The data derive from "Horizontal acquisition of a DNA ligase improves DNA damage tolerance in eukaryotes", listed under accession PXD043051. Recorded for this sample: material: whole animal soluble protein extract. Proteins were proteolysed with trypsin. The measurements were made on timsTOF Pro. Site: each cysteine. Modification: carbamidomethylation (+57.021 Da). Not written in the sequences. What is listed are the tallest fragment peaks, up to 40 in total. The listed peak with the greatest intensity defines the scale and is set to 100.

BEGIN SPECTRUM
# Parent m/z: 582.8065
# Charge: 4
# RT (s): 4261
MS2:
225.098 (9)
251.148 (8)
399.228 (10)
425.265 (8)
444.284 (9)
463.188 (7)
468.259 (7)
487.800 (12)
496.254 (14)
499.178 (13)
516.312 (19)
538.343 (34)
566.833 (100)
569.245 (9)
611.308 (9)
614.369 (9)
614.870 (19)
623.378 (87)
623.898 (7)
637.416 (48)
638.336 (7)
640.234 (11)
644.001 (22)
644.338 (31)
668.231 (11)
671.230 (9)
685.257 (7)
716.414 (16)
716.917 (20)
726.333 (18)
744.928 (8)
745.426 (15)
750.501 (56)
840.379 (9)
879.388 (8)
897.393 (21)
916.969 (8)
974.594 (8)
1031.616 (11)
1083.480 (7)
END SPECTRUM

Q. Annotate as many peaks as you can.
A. 425.265 [y3 +LHR], 538.343 [y4 +I], 637.416 [y5 +V], 750.501 [y6 +I], 444.284 [y7++ +H], 974.594 [y8 +S], 487.800 [y8++], 1031.616 [y9 +G], 516.312 [y9++], 566.833 [y10++ +T], 623.378 [y11++ +I], 716.414 [y12++ +W], 744.928 [y13++ +G], 916.969 [y16++ +DDN], 644.001 [y17+++ +P], 399.228 [b4], 611.308 [b6 +PD], 726.333 [b7 +D], 840.379 [b8 +N], 897.393 [b9 +G], 1083.480 [b10 +W], 614.369 [y11-H2O++], 614.870 [y11-NH3++], 879.388 [b9-H2O], 225.098 [int SH], 499.178 [int PDDNG], 685.257 [int PDDNGW], 644.338 [y17+++ isotope], 716.917 [y12++ isotope], 745.426 [y13++ isotope]

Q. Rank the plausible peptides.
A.
#1 ILGDPDDNGWITGSHIVILHR 99%

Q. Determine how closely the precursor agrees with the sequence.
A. m/z (calc) = 582.8078; error = -2.3 ppm.